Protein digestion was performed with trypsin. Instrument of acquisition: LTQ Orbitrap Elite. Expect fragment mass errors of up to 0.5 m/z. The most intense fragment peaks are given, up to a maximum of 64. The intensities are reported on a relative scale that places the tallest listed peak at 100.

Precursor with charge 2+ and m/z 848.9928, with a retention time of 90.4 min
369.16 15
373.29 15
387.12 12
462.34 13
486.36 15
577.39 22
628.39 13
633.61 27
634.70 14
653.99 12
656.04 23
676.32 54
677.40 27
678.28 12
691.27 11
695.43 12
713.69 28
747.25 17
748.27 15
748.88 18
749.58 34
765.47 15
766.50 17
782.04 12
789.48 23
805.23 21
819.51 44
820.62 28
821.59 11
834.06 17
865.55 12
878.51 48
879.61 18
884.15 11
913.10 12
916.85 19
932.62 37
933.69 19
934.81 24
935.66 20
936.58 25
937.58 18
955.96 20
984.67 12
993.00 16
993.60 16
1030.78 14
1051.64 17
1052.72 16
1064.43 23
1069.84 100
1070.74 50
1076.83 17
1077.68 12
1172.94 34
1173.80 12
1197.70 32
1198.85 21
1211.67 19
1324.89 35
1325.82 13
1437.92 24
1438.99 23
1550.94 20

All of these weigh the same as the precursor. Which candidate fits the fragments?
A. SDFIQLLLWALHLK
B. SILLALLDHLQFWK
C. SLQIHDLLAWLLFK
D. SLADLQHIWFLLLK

Candidate D, SLADLQHIWFLLLK. Ion types: b and y; matched: 5 for A, 3 for B, 4 for C and 20 for D.

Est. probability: 0.99
Peak labels:
1069.84,y8
1070.74,y8 iso1
878.51,b8
819.51,y6
932.62,y7
1324.89,b11
1197.70,y9
820.62,y6 iso1
713.69,y11^2+
633.61,y5
1437.92,b12
1438.99,b12 iso1
656.04,y10^2+
1064.43,b9
1198.85,y9 iso1
1550.94,b13
1211.67,b10
933.69,y7 iso1
748.88,y12^2+
879.61,b8 iso1
486.36,y4
373.29,y3
369.16,b4-H2O
765.47,b7
634.70,y5 iso1
1325.82,b11 iso1
628.39,b6
387.12,b4